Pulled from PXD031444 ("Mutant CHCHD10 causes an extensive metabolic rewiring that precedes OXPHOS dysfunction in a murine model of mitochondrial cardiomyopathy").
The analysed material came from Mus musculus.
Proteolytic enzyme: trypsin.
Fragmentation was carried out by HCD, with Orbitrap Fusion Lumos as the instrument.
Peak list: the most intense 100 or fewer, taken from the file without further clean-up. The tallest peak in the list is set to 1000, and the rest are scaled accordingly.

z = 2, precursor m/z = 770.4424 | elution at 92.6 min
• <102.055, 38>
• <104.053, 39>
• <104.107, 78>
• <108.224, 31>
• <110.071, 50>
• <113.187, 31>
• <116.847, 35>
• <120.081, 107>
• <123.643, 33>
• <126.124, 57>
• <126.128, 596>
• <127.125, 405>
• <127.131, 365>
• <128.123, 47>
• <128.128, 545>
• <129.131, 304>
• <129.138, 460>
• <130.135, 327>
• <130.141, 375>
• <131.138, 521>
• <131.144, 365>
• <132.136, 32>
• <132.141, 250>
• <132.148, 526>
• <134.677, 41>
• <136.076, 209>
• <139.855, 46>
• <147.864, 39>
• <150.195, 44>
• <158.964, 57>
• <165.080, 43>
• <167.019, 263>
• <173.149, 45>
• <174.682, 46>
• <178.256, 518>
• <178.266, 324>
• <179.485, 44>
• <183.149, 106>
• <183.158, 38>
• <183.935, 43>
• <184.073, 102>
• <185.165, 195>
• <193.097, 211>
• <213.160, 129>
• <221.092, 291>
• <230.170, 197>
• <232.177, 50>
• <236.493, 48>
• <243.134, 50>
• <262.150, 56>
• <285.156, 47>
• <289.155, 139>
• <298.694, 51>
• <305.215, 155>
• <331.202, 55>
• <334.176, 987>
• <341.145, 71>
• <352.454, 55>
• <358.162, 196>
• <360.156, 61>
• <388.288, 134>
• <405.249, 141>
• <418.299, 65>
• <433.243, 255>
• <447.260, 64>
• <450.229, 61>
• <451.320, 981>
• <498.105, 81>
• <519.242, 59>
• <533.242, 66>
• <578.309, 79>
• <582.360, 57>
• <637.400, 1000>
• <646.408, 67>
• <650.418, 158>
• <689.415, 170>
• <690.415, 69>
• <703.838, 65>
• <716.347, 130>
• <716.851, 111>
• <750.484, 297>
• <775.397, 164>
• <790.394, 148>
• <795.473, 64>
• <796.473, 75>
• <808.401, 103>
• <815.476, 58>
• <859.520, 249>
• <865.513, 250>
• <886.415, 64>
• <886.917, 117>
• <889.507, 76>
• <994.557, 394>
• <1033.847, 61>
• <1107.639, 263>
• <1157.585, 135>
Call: GYIVIEDLWK[TMTpro]
Estimated probability: 99%
PTMs: a TMTpro tag on K10
Molecular formula: C68[13C]7H115N13[15N]2O19
Theoretical neutral mass: 1538.8669 Da
Mass error: +2.2 ppm
Backbone bonds with an ion: 8 of 9
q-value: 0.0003
Protein's organism: Mus musculus
Stretches of unproven order: G1-Y2
Peak annotations:
| m/z | ion |
|---|---|
| 102.06 | imm E |
| 126.12 | reporter ion |
| 126.13 | reporter ion |
| 127.13 | reporter ion |
| 127.13 | reporter ion |
| 128.12 | reporter ion |
| 128.13 | reporter ion |
| 129.13 | reporter ion |
| 129.14 | reporter ion |
| 130.14 | reporter ion |
| 130.14 | reporter ion |
| 131.14 | reporter ion |
| 131.14 | reporter ion |
| 132.14 | reporter ion |
| 132.14 | reporter ion |
| 132.15 | reporter ion |
| 136.08 | imm Y |
| 185.17 | internal IV-CO |
| 193.10 | a2 |
| 213.16 | internal IV |
| 221.09 | b2 |
| 243.13 | internal IE |
| 305.22 | cleaved tag |
| 334.18 | b3 |
| 358.16 | internal IED |
| 405.25 | a4 |
| 433.24 | b4 |
| 451.32 | y1 |
| 637.40 | y2 |
| 750.48 | y3 |
| 790.39 | b7 |
| 865.51 | y4 |
| 994.56 | y5 |
| 1107.64 | y6 |